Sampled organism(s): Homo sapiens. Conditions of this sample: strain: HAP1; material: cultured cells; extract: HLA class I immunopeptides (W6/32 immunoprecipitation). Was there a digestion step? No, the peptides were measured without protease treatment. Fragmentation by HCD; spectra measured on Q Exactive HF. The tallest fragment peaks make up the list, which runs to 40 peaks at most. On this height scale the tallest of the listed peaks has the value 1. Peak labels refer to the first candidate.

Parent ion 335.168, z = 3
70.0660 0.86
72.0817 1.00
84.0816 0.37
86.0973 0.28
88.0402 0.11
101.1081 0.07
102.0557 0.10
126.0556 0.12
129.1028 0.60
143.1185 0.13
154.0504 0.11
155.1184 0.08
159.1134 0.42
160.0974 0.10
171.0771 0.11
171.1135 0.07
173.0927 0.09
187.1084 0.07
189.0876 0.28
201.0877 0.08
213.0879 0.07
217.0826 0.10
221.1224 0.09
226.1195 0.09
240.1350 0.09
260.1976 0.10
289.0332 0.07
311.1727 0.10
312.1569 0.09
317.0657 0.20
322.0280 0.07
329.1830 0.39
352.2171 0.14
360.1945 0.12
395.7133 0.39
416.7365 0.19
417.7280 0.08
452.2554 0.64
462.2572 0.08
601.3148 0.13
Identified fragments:
601.3148: y5
217.0826: b2 +SE
189.0876: a2
72.0817: imm V
84.0816: imm K-NH3
86.0973: imm L/I
101.1081: imm K
102.0557: imm E
Possible peptides:
1) SESVGKHM[+15.9949]L, 40%